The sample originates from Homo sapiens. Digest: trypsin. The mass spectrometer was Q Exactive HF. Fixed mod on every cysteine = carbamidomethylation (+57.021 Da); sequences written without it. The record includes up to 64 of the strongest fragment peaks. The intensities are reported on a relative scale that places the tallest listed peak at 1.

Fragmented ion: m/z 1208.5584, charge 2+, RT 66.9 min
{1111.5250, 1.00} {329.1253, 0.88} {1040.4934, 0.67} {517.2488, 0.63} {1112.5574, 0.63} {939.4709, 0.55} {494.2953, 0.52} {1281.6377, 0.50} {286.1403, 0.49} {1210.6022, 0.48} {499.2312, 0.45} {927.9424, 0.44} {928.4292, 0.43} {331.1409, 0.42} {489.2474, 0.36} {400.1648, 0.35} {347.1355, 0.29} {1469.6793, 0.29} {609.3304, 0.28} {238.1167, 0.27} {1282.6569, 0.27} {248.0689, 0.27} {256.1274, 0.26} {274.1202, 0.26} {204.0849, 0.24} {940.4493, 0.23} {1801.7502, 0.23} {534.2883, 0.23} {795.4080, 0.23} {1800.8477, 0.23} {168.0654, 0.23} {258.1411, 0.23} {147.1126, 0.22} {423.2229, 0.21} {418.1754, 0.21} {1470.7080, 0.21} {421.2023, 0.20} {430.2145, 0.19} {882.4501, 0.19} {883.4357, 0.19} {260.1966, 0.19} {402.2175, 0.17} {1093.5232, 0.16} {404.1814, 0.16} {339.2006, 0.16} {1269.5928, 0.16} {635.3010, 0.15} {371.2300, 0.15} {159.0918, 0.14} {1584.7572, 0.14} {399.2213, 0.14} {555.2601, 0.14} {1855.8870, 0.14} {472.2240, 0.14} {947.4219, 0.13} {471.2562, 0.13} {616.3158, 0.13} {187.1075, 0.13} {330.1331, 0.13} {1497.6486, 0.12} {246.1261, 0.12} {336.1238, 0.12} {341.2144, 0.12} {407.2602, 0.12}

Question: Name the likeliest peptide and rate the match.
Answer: VSCLGVTDDGMAVATGSWDSFLK
Match probability: 99%
Competing matches: nothing close

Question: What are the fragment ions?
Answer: 147.1126 (y1), 159.0918 (imm(W)), 187.1075 (b2), 246.1261 (internal-CL-28), 248.0689 (internal-SC), 260.1966 (y2), 274.1202 (internal-CL), 329.1253 (b3-18), 331.1409 (internal-CLG), 347.1355 (b3), 371.2300 (internal-LGVT), 407.2602 (y3), 418.1754 (internal-SCLG), 430.2145 (internal-CLGV), 489.2474 (a5), 494.2953 (y4), 499.2312 (b5-18), 517.2488 (b5), 609.3304 (y5), 616.3158 (b6), 795.4080 (y6), 882.4501 (y7), 939.4709 (y8), 947.4219 (b9), 1040.4934 (y9), 1093.5232 (y10-18), 1111.5250 (y10), 1210.6022 (y11), 1281.6377 (y12), 1584.7572 (y15)

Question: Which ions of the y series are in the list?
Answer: y1, y2, y3, y4, y5, y6, y7, y8, y9, y10, y11, y12 and y15.